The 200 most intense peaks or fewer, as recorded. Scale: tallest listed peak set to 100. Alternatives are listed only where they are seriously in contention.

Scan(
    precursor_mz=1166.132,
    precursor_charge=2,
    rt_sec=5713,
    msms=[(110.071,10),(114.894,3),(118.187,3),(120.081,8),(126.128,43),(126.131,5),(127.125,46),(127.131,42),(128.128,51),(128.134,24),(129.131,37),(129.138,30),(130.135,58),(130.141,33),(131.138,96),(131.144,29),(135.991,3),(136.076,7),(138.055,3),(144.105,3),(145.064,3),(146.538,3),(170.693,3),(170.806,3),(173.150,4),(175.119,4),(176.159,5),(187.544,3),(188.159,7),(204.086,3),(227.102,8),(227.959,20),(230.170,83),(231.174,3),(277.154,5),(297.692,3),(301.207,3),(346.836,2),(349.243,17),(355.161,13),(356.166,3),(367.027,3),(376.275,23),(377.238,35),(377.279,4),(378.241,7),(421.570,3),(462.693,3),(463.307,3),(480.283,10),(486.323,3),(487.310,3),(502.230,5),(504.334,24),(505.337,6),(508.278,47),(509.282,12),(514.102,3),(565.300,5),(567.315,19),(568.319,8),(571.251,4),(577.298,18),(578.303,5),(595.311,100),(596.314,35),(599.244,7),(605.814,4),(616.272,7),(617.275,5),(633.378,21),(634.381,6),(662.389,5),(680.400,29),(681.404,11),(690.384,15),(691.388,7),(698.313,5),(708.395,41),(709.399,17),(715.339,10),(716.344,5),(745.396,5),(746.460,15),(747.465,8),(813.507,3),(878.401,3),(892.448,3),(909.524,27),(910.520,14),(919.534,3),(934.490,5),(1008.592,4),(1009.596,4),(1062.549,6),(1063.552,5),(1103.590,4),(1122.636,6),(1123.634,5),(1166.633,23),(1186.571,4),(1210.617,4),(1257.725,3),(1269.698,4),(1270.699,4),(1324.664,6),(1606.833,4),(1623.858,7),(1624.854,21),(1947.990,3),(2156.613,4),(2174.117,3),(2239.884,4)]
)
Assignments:
y1 +K(tmt)	376.275
y2 +Q	504.334
y3 +E	633.378
y4 +L	746.460
y5 +Y	909.524
y6 +V	1008.592
y7 +N	1122.636
y8 +F	1269.698
y11 +PEQ	1623.858
b1 +(tmt)-F	377.238
b2 +M	508.278
b3 +S	595.311
b4 +I	708.395
b6 +PE	934.490
b7 +Q	1062.549
y2-H2O	486.323
y2-NH3	487.310
y11-NH3	1606.833
b3-H2O	577.298
b4-H2O	690.384
a1	349.243
a2	480.283
a3	567.315
a4	680.400
int PE	227.102
int YL	277.154
int PEQ	355.161
int PEQF	502.230
int PEQFN	616.272
int PEQFNV	715.339
Imm-F	120.081
Imm-Y	136.076
tag ion	230.170
tag reporter	126.128
tag reporter	126.131
tag reporter	127.125
tag reporter	127.131
tag reporter	128.128
tag reporter	128.134
tag reporter	129.131
tag reporter	129.138
tag reporter	130.135
tag reporter	130.141
tag reporter	131.138
tag reporter	131.144
tag ion 13C	231.174
int PEQ 13C	356.166
y1 13C	377.279
b1 13C	378.241
y2 13C	505.337
b2 13C	509.282
a3 13C	568.319
b3-H2O 13C	578.303
b3 13C	596.314
int PEQFN 13C	617.275
y3 13C	634.381
a4 13C	681.404
b4-H2O 13C	691.388
b4 13C	709.399
int PEQFNV 13C	716.344
y4 13C	747.465
y5 13C	910.520
y6 13C	1009.596
b7 13C	1063.552
y7 13C	1123.634
y8 13C	1270.699
Peptide: (tmt)-FMSIPEQFNVYLEQK(tmt), 0.99
Mods: a TMT 6/10/11-plex tag on the N-terminus and a TMT 6/10/11-plex tag on K15 | Formula: C103[13C]8H169N21[15N]2O29S | Theoretical neutral mass: 2330.2386 Da | Explained intensity: 85% | Cleavages seen: 13 of 14 | Order not fixed by the main ion series: P5-E6

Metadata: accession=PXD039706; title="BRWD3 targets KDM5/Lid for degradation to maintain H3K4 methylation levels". The biological material was derived from Drosophila melanogaster. Experimental condition: material: embryos; time: 18-24 h after egg laying; extract: anti-HA immunoprecipitation; mixed conditions: BRWD3-HA IP and Oregon-R control IP, 3 replicates each. The proteins had been digested by trypsin. The instrument was Orbitrap Fusion, and the fragmentation method was HCD.